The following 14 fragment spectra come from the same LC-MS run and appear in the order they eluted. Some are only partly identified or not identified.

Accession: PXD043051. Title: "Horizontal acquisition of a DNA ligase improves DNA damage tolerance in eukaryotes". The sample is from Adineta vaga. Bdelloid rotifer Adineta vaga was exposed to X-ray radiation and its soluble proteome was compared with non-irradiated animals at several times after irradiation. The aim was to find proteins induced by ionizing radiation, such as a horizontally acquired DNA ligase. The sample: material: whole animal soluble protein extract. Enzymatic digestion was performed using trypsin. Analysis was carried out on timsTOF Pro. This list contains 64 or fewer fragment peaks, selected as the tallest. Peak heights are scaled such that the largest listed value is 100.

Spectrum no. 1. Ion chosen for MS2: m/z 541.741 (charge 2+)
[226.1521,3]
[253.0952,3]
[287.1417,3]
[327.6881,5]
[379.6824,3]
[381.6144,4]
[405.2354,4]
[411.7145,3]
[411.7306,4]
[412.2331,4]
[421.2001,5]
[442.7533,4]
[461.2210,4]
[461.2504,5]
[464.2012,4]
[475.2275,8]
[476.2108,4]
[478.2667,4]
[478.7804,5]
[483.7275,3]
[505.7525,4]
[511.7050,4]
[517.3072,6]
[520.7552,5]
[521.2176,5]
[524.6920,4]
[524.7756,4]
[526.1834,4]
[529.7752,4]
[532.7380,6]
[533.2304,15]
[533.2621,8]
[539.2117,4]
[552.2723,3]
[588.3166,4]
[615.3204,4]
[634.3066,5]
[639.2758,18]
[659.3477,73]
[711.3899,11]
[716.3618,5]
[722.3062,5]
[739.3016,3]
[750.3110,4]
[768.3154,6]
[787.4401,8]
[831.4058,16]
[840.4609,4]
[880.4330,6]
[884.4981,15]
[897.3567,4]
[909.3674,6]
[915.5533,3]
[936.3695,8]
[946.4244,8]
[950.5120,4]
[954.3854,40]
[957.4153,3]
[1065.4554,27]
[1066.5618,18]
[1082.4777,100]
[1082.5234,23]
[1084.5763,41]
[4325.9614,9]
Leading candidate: KGEEYDADR (confident)
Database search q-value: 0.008
Annotation: 476.2108 -> y4 | 532.7380 -> prec-H2O 2+ | 533.2304 -> prec-NH3 2+ | 639.2758 -> y5 | 722.3062 -> b6 | 750.3110 -> y6-H2O | 768.3154 -> y6 | 897.3567 -> y7 | 936.3695 -> y8-H2O | 954.3854 -> y8 | 1082.4777 -> prec

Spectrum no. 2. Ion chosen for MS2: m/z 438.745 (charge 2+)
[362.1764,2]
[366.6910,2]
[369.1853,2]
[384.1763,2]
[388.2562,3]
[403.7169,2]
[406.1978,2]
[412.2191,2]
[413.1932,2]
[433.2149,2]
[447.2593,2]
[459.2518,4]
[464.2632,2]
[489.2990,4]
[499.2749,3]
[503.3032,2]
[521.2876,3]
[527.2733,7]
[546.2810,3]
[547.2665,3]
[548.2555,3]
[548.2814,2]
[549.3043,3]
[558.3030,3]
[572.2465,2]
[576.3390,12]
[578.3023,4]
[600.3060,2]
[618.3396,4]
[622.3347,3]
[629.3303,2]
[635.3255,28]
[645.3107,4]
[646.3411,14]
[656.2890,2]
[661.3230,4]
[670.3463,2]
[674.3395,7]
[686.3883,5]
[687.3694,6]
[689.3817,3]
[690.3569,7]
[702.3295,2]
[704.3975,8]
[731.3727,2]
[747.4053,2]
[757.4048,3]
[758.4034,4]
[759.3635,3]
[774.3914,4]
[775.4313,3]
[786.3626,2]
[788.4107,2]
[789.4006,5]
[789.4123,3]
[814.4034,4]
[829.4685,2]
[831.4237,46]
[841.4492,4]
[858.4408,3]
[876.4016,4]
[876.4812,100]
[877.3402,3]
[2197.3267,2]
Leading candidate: TAQSTLQK (fairly confident)
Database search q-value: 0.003
Annotation: 388.2562 -> y3 | 489.2990 -> y4 | 576.3390 -> y5 | 686.3883 -> y6-H2O | 687.3694 -> y6-NH3 | 704.3975 -> y6 | 758.4034 -> y7-NH3 | 775.4313 -> y7 | 876.4812 -> prec

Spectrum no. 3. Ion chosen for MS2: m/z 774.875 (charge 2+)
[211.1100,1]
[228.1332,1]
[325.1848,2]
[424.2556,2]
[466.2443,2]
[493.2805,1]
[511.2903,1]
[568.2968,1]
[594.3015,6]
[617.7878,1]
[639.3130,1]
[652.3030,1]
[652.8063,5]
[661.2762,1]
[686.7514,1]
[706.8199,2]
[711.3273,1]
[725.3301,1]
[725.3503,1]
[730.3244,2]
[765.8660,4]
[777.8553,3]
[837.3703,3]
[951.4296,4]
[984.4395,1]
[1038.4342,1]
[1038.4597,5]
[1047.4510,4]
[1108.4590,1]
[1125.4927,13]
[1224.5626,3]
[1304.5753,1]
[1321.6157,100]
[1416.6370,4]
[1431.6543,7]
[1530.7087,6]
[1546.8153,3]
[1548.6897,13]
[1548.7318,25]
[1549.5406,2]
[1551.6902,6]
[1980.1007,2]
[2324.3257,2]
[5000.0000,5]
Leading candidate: LPVNSSDQNQYQR (leaning) / LPNVSSDQNQYQR (doubtful)
The order of two neighbouring residues is in doubt.
Annotation (top candidate): 424.2556 -> b4 | 466.2443 -> y3 | 493.2805 -> b5-H2O | 511.2903 -> b5 | 594.3015 -> y4 | 765.8660 -> prec-H2O 2+ | 951.4296 -> y7 | 1038.4597 -> y8 | 1108.4590 -> y9-NH3 | 1125.4927 -> y9

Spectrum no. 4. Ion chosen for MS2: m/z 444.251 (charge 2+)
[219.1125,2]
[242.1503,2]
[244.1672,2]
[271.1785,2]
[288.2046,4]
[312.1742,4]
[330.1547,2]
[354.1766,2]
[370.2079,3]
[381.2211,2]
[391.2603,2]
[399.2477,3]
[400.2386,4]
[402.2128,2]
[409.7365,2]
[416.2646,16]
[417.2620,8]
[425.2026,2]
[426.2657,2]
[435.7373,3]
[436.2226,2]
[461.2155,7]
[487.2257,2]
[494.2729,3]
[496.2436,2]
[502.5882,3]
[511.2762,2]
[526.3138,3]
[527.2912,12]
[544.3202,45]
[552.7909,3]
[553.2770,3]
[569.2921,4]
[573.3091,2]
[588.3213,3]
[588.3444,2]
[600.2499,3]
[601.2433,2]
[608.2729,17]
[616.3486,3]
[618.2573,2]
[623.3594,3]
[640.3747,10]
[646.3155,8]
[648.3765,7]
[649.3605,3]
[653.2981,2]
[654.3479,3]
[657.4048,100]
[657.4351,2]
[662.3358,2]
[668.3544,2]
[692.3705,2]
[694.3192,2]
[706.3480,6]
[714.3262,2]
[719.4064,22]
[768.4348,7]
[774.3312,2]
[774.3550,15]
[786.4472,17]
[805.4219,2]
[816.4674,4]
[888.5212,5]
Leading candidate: TELQQIR (fairly confident)
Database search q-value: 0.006
Annotation: 242.1503 -> int LQ | 271.1785 -> y2-NH3 | 288.2046 -> y2 | 370.2079 -> int LQQ | 416.2646 -> y3 | 435.7373 -> prec-NH3 2+ | 526.3138 -> y4-H2O | 527.2912 -> y4-NH3 | 544.3202 -> y4 | 640.3747 -> y5-NH3 | 657.4048 -> y5 | 768.4348 -> y6-H2O | 786.4472 -> y6

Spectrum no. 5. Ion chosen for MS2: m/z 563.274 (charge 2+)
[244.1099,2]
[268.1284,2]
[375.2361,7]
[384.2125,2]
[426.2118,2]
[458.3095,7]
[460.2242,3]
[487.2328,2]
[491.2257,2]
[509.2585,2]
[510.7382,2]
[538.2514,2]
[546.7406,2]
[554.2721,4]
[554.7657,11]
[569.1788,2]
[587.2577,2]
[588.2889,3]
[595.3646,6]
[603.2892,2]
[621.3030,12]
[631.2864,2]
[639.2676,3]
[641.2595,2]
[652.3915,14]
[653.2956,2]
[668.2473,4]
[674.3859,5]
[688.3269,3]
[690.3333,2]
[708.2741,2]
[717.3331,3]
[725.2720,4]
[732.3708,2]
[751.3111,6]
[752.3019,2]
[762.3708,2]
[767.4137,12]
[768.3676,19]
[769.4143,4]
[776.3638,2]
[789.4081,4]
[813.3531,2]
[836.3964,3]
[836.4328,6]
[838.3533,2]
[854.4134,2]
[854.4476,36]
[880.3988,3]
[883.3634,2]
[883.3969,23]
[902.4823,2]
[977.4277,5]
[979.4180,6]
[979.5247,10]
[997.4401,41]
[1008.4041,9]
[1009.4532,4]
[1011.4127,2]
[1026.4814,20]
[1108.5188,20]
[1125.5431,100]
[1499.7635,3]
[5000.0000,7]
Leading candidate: KNDFMDISR (fairly confident)
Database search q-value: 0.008
Annotation: 375.2361 -> y3 | 487.2328 -> b4-H2O | 554.2721 -> prec-H2O 2+ | 554.7657 -> prec-NH3 2+ | 603.2892 -> y5-H2O | 621.3030 -> y5 | 751.3111 -> b6 | 768.3676 -> y6 | 883.3969 -> y7 | 979.4180 -> y8-H2O | 997.4401 -> y8 | 1125.5431 -> prec

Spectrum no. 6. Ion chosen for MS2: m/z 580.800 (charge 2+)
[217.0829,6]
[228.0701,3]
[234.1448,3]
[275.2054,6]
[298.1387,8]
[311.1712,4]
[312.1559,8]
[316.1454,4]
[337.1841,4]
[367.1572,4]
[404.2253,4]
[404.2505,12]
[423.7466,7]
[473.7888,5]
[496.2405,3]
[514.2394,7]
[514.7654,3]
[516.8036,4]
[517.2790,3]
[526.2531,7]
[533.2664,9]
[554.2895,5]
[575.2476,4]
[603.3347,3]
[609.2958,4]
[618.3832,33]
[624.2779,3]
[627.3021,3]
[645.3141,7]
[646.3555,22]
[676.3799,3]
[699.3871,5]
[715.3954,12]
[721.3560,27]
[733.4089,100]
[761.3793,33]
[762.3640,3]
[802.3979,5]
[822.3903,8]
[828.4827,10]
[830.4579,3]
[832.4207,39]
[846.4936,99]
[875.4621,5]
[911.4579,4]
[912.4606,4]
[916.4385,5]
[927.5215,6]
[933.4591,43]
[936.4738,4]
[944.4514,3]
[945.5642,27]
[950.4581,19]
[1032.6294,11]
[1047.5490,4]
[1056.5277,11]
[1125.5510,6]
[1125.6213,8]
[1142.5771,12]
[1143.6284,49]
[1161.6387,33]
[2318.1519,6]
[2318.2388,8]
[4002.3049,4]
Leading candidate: NLTADLEQTR (confident)
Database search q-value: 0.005
Annotation: 311.1712 -> b3-H2O | 312.1559 -> b3-NH3 | 404.2253 -> y3 | 514.7654 -> y9-H2O 2+ | 533.2664 -> y4 | 646.3555 -> y5 | 761.3793 -> y6 | 832.4207 -> y7 | 916.4385 -> y8-NH3 | 933.4591 -> y8

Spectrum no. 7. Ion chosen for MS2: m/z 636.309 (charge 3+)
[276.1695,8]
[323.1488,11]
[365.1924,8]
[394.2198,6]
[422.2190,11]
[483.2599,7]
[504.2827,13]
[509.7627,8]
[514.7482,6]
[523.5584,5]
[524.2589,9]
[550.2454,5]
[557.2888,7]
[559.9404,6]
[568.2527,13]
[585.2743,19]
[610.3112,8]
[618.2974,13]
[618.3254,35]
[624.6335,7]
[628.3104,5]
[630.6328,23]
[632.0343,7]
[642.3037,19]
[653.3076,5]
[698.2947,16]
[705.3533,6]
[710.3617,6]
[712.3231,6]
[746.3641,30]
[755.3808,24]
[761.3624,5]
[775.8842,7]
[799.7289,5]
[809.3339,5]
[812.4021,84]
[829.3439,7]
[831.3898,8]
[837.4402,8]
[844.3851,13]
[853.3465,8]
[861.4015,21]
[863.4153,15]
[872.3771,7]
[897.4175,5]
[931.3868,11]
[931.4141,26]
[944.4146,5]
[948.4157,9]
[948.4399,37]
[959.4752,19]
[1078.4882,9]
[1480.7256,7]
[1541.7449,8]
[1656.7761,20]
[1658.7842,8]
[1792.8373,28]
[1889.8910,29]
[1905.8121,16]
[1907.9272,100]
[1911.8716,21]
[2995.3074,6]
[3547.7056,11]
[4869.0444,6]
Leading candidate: LHNHVHVQLMEC[Carbamidomethyl]FSR (fairly confident)
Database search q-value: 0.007
Annotation: 365.1924 -> b3 | 483.2599 -> b8 2+ | 585.2743 -> y9 2+ | 630.6328 -> prec-NH3 3+ | 698.2947 -> y5 | 829.3439 -> y6 | 837.4402 -> b7 | 897.4175 -> y14 2+ | 1656.7761 -> y13

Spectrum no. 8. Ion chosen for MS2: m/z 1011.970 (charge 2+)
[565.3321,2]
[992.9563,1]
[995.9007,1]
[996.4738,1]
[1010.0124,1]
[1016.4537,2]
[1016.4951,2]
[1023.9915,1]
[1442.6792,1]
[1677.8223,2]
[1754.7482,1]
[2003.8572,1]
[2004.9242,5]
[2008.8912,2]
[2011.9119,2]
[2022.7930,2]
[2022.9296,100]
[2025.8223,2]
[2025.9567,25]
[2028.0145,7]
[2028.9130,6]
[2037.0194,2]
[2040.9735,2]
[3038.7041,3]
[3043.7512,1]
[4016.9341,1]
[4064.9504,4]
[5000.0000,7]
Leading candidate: ETDSFTEDNKQYFALSK (tentative)
Annotation: 565.3321 -> y5 | 1677.8223 -> y14 | 2022.9296 -> prec

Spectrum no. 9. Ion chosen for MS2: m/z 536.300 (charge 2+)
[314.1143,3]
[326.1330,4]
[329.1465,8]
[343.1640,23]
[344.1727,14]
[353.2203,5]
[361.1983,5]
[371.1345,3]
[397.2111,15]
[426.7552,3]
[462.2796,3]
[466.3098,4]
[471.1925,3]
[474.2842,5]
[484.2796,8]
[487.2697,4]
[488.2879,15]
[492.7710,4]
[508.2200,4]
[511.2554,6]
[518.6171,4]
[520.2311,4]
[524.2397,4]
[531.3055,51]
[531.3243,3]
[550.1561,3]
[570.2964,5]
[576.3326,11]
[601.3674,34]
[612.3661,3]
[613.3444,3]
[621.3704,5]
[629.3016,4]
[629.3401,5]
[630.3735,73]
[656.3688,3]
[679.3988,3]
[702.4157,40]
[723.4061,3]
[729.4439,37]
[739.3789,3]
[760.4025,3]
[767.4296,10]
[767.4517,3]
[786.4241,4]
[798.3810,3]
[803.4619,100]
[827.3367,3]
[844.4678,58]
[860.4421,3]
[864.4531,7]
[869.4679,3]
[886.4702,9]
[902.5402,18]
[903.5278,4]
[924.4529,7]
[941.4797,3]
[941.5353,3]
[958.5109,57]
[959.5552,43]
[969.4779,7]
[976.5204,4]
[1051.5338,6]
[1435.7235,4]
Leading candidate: INDVVGLWR (confident)
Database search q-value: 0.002
Annotation: 326.1330 -> b3-NH3 | 329.1465 -> int NDV | 343.1640 -> b3 | 344.1727 -> y2-NH3 | 361.1983 -> y2 | 474.2842 -> y3 | 531.3055 -> y4 | 613.3444 -> y5-NH3 | 630.3735 -> y5 | 729.4439 -> y6 | 844.4678 -> y7 | 941.4797 -> y8-NH3 | 958.5109 -> y8

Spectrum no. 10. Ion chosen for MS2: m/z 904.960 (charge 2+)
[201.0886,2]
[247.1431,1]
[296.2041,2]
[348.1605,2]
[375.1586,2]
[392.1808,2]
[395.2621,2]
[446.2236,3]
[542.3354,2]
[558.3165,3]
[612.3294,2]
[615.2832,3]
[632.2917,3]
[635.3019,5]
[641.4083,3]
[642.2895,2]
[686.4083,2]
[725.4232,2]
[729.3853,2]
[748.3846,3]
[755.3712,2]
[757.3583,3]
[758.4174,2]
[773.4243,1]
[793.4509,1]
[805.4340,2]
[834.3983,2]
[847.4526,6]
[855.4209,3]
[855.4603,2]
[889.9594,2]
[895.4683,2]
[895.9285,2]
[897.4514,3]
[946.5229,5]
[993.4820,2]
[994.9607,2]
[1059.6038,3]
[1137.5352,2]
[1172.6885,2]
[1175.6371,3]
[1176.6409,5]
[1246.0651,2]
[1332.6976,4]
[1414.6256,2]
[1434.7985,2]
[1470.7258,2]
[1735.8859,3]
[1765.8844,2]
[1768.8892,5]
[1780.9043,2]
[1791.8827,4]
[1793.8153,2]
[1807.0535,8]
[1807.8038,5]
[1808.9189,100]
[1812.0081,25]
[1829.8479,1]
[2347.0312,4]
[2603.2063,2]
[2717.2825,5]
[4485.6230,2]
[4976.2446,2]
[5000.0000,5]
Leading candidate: VPVVFVSNTC[Carbamidomethyl]MLEADK (tentative)
Annotation: 395.2621 -> b4 | 542.3354 -> b5 | 641.4083 -> b6 | 757.3583 -> y13 2+ | 855.4209 -> y15 2+ | 895.9285 -> prec-H2O 2+ | 1414.6256 -> y12

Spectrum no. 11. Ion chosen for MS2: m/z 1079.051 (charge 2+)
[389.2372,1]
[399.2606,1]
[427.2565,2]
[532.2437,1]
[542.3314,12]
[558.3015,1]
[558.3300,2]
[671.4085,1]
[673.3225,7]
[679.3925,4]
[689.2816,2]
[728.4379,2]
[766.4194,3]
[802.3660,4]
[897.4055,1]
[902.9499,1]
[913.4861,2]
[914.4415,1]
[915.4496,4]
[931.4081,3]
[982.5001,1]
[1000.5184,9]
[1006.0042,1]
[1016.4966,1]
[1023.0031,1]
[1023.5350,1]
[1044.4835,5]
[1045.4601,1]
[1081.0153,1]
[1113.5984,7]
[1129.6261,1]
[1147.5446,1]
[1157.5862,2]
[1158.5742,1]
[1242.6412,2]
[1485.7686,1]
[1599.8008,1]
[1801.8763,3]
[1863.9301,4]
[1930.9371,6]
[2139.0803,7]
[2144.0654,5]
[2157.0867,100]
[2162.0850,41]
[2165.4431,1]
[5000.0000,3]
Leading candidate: LLEAMDELEIAFSH[Oxidation]PLANK (fairly confident)
Annotation: 399.2606 -> a4 | 427.2565 -> b4 | 542.3314 -> y5 | 558.3015 -> b5 | 673.3225 -> b6 | 802.3660 -> b7 | 915.4496 -> b8 | 982.5001 -> y9-H2O | 1000.5184 -> y9 | 1006.0042 -> b18 2+ | 1016.4966 -> a9 | 1044.4835 -> b9 | 1113.5984 -> y10 | 1157.5862 -> b10 | 1242.6412 -> y11 | 1599.8008 -> y14 | 1801.8763 -> y16 | 1930.9371 -> y17 | 2157.0867 -> prec

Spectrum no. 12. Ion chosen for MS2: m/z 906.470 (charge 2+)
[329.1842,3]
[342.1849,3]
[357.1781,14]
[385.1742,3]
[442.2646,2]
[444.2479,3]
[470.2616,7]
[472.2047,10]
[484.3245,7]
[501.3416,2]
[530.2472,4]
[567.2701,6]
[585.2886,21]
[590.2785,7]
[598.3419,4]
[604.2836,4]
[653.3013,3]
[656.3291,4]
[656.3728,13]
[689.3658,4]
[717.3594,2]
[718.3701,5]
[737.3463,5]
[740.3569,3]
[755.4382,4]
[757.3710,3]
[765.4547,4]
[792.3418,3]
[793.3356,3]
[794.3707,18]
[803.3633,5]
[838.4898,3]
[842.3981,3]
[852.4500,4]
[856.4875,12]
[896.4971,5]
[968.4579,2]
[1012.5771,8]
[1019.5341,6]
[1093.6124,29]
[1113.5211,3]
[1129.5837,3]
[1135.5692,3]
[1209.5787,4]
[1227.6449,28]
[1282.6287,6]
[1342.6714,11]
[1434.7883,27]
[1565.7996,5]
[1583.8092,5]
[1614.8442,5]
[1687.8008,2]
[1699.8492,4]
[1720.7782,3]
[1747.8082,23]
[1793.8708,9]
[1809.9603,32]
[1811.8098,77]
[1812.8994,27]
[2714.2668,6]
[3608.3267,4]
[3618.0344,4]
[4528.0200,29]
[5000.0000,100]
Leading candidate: LDQLDPSFMYTQILK (leaning) / LDQLDPSFMYTQIIK (doubtful)
Leucine and isoleucine cannot be told apart here.
Annotation (top candidate): 329.1842 -> a3 | 357.1781 -> b3 | 442.2646 -> a4 | 470.2616 -> b4 | 501.3416 -> y4 | 567.2701 -> b5-H2O | 585.2886 -> b5 | 765.4547 -> y6 | 896.4971 -> y7 | 1227.6449 -> y10 | 1342.6714 -> y11 | 1565.7996 -> y13-H2O | 1583.8092 -> y13
Further peaks fit a co-eluting peptide: LENDLATIQVYEETSGVTVGDPVLR, charge 3, m/z 906.80; its peaks: 472.2047 -> b4 | 484.3245 -> y4 | 656.3291 -> b6 | 656.3728 -> y6 | 755.4382 -> y7 | 757.3710 -> b7 | 856.4875 -> y8 | 1012.5771 -> y10

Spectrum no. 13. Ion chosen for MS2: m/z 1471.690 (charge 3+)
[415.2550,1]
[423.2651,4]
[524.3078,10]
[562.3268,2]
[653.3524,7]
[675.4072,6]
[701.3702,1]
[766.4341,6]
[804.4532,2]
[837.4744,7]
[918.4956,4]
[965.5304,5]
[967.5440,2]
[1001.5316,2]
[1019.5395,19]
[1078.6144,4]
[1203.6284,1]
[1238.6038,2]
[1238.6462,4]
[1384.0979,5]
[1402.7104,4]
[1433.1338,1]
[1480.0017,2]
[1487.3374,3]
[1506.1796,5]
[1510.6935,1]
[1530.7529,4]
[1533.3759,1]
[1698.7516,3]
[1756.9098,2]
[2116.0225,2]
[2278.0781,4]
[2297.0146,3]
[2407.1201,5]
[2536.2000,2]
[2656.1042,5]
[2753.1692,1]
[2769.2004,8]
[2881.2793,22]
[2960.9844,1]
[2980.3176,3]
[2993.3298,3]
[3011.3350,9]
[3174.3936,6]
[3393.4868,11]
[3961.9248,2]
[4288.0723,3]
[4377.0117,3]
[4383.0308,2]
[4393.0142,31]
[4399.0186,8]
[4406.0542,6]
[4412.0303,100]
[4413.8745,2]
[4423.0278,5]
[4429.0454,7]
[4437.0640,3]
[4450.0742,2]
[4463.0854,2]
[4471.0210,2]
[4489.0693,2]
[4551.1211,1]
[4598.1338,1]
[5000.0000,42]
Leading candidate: ITLSFIENTPSNNSDDQQHDDELIEYC[Carbamidomethyl]LQALETYLKR (tentative)
Annotation: 415.2550 -> b4 | 562.3268 -> b5 | 675.4072 -> b6 | 804.4532 -> b7 | 918.4956 -> b8 | 1001.5316 -> b9-H2O | 1019.5395 -> b9 | 1203.6284 -> b11

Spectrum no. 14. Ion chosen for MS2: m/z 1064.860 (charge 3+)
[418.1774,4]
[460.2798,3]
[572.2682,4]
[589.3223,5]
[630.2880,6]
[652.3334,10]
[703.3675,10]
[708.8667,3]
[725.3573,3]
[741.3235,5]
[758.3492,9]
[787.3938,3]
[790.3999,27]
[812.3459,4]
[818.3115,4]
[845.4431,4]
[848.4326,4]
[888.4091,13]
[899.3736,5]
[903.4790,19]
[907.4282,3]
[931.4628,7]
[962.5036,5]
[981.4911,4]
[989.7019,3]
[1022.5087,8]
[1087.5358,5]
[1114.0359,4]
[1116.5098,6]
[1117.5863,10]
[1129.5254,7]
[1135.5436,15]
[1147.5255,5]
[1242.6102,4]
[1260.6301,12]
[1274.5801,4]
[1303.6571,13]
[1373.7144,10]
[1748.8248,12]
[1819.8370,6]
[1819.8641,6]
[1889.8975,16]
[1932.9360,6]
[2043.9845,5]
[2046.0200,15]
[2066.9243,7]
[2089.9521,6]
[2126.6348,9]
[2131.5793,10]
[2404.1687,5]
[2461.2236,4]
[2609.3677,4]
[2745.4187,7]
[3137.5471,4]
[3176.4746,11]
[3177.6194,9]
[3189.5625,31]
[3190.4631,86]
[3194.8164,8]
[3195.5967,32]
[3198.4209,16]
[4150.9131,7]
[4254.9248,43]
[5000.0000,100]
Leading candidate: ISLNSTGNMTQLAAGNSTPGNTTYLLNWPR (tentative)
Annotation: 787.3938 -> b8 | 931.4628 -> y17 2+ | 1087.5358 -> y20 2+ | 1129.5254 -> b11-H2O | 1147.5255 -> b11 | 1242.6102 -> b12-H2O | 1260.6301 -> b12 | 1932.9360 -> y18 | 2046.0200 -> y19